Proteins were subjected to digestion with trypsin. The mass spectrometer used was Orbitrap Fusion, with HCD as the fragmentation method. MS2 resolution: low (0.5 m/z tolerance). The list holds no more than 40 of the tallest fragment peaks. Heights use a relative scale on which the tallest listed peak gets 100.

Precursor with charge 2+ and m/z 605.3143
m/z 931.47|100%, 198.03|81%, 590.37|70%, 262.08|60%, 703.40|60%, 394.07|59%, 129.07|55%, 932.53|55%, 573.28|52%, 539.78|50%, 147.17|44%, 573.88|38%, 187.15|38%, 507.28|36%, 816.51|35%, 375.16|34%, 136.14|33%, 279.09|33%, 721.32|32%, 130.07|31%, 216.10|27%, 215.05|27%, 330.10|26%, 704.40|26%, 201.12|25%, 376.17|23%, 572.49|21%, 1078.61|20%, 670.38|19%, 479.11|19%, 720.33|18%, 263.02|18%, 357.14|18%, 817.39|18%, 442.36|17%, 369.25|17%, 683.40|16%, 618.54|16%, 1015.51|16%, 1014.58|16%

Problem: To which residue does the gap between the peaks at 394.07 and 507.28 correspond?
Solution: Spacing 113.21 -> leucine or isoleucine (L/I), residue mass 113.08.

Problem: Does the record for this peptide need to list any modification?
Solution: Reportable modification: yes; oxidation on M2.

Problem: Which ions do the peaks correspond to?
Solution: y1-18 129.07, y1 147.17, y2 262.08, b2 279.09, y3-18 357.14, y3 375.16, b3 394.07, a4 479.11, b4 507.28, y9^2 539.78, y5 590.37, y6 703.40, y6 isotope 704.40, y7 816.51, y8 931.47, y8 isotope 932.53, y9 1078.61

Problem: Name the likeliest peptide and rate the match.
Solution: MM(ox)DLISKIDK (0.98)

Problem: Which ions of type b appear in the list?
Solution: b2, b3 and b4.

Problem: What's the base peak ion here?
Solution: m/z 931.47: y8, the last 8 residues (DLISKIDK), charge 1+.

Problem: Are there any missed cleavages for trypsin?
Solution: 1 skipped, after K7.

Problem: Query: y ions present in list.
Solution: y1, y2, y3, y5, y6, y7, y8 and y9.